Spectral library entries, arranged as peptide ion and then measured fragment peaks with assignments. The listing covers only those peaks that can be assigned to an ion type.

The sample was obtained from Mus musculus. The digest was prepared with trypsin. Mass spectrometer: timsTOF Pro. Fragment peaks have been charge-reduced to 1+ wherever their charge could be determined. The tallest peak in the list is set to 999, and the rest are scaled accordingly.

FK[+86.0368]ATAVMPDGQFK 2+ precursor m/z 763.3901
    362.208 ... 123 (b2)
    387.224 ... 18 (K[+86.0368]AT internal)
    433.245 ... 106 (b3)
    534.290 ... 56 (b4)
    587.324 ... 21 (b5-H2O)
    605.328 ... 11 (b5)
    607.794 ... 11 (b11-H2O++)
    686.392 ... 11 (b6-H2O)
    691.340 ... 270 (y6)
    704.393 ... 105 (b6)
    817.426 ... 12 (b7-H2O)
    822.384 ... 75 (y7)
    835.441 ... 28 (b7)
    921.452 ... 138 (y8)
    992.492 ... 31 (y9)
    1093.536 ... 189 (y10)
    1164.570 ... 239 (y11)
    1378.698 ... 13 (y12)
    1525.772 ... 999 (p)
Certainty: 0.90